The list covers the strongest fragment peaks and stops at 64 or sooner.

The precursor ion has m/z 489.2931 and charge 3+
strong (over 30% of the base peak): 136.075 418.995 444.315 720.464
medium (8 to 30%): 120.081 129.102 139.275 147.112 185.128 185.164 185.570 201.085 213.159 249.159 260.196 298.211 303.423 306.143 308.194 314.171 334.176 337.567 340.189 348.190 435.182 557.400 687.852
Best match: VLEAYAVYLAILK
Certainty: 99%
Next best: none in contention
Chemical formula: C72H116N14O18 | Calculated monoisotopic mass: 1464.8592 Da | Precursor error: -1.2 ppm | Intensity explained: 75% | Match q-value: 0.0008 | Protein: Acyl-coenzyme A synthetase (BATR1942_12515, A0ABM5LZX6) | Position in protein: 77-89 | Order taken from the database: V1-L2, E3-V7, A10-I11
Annotated peaks:
| m/z | ion |
|---|---|
| 129.102 | y1-H2O |
| 136.075 | immonium Y |
| 147.112 | y1 |
| 185.128 | internal LA |
| 185.164 | a2 |
| 201.085 | internal EA |
| 213.159 | b2 |
| 260.196 | y2 |
| 298.211 | internal LAI |
| 306.143 | internal AYA |
| 314.171 | internal LEA |
| 334.176 | internal YAV |
| 348.190 | internal YLA |
| 435.182 | internal EAYA |
| 444.315 | y4 |
| 557.400 | y5 |
| 720.464 | y6 |

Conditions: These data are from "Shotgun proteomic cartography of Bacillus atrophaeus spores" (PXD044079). Sampled organism(s): Bacillus atrophaeus ATCC 9372. Experimental condition: strain: ATCC 9372; material: spores; extract: SDS-PAGE single band, trypsin digest. Digestion: trypsin. Tandem mass spectra were obtained on Q Exactive HF.